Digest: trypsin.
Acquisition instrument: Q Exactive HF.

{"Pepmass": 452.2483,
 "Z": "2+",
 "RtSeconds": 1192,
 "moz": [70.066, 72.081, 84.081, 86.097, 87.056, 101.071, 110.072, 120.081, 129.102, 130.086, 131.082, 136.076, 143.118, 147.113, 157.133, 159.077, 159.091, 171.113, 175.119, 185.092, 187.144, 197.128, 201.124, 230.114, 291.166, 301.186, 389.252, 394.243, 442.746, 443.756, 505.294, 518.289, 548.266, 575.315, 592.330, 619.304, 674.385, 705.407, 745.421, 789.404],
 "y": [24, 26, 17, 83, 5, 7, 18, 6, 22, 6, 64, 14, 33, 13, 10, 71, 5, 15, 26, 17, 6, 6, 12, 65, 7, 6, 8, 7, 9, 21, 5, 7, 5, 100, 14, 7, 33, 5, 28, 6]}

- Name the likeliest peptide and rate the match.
  SAAVGEITR [99%]

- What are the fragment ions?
  72.081 [imm V], 86.097 [imm L/I], 131.082 [a2], 143.118 [int. AV-CO], 159.077 [b2], 171.113 [int. AV], 175.119 [y1], 230.114 [b3], 389.252 [y3], 518.289 [y4], 575.315 [y5], 674.385 [y6], 745.421 [y7]

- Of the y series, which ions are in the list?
  y1, y3, y4, y5, y6 and y7.